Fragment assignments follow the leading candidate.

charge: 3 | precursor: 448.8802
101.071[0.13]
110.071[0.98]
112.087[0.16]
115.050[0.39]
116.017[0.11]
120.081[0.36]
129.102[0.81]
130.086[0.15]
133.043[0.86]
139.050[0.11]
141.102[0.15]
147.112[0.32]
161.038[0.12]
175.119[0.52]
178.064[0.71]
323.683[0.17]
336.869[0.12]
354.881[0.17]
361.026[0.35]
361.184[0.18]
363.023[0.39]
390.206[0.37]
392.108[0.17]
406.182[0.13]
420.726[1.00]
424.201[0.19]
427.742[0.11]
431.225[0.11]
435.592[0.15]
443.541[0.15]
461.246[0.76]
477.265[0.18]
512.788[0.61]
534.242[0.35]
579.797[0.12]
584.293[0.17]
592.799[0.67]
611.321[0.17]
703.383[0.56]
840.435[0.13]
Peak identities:
101.07: Imm-Q
110.07: Imm-H
112.09: Imm-R-NH3
133.04: a1
175.12: y1
390.21: y3
392.11: b3
420.73: y6²⁺
461.25: y4
477.27: y7²⁺
512.79: y8²⁺
584.29: y9-NH3²⁺
592.80: y9²⁺
703.38: y5
840.44: y6
Putative peptide: C(+57.02)C(+57.02)ALHK(+114.04)ASQR 0.99
Mods: carbamidomethylation on C1, carbamidomethylation on C2 and a diglycine remnant of ubiquitin on K6; Formula: C52H89N21O17S2; Theoretical neutral mass: 1343.6187 Da; Precursor mass error: +0.1 ppm; Matched intensity: 54%; Bonds covered: 8 of 9; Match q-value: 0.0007; Taxon: Mus musculus

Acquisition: Organism: Mus musculus. Recorded for this sample: material: macrophages; treatment: lipopolysaccharide; extract: K-ε-GG ubiquitin remnant peptide enrichment. Digestion: trypsin. Fragment spectra were generated by HCD and measured on Q Exactive.